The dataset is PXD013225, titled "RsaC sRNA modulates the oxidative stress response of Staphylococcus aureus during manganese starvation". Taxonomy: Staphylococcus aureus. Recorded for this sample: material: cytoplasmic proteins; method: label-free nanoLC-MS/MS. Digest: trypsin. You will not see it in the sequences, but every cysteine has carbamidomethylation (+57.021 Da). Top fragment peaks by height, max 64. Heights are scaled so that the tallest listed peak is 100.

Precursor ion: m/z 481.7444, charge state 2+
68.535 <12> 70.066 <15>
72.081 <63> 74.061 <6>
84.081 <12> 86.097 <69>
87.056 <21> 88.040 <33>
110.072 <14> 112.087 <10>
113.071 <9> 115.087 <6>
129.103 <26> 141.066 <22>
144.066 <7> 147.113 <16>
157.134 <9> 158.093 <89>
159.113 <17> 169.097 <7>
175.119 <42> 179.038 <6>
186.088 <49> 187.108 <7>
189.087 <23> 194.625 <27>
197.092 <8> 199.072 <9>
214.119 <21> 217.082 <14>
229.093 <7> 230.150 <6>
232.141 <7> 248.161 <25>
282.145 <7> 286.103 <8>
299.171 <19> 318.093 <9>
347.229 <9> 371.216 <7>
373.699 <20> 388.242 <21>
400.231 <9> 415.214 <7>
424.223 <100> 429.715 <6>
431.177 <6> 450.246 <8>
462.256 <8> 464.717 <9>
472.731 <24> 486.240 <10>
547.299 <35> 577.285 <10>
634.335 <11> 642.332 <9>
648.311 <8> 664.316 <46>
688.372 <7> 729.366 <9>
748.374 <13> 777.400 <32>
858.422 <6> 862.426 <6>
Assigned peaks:
imm(V): 72.081
imm(T): 74.061
imm(K-NH3): 84.081
imm(L/I): 86.097
a1+: 87.056
imm(D): 88.040
y1-H2O+: 129.103
y1+: 147.113
a2+: 158.093
b2+: 186.088
y2-H2O+: 230.150
y2+: 248.161
b3-NH3+: 282.145
b3+: 299.171
internal-SDD: 318.093
y3+: 347.229
internal-LSDD: 431.177
y4+: 462.256
y5+: 577.285
y6+: 664.316
y7+: 777.400
Possible peptides:
  NALSDDVTK 99%
PTMs: none
Share of listed intensity explained: 47%
Order taken from the database: N1-A2